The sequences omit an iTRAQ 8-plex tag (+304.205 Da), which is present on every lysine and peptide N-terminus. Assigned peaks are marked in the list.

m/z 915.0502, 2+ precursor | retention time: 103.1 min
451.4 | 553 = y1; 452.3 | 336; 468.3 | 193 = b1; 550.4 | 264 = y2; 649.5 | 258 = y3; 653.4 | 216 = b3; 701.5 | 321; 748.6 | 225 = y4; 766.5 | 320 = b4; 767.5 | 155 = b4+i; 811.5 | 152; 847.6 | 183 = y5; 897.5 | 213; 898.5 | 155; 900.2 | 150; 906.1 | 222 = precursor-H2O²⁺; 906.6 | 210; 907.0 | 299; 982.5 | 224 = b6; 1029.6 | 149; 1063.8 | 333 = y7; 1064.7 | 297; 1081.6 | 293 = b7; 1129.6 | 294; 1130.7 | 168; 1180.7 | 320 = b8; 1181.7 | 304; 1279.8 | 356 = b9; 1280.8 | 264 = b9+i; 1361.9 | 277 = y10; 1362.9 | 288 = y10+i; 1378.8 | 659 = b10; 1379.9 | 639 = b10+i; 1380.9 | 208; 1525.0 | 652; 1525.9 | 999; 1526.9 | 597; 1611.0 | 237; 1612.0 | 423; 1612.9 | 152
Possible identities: {"YGQISEVVVVK": "almost certain"}
Mods: only the fixed ones; Molecular formula: C70[13C]14H141N19[15N]2O23; Precursor mass error: -3.3 ppm; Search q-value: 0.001; Taxon: Rattus norvegicus; Observed mass: 1828.086 Da; Order taken from the database: G2-Q3, S5-E6

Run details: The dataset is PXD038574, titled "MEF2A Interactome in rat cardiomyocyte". The sample derives from Rattus norvegicus. Recorded for this sample: strain: Sprague Dawley; material: primary neonatal cardiomyocytes; treatment: anti-Flag immunoprecipitation; medium: DMEM/F12 with 10% fetal bovine serum; mixed conditions: 3 Flag-MEF2A transfected and 3 non-transfected control IPs. The proteins were cleaved with trypsin. The spectra come from Orbitrap Fusion, and fragmentation was by CID. MS2 resolution: low (0.5 m/z tolerance).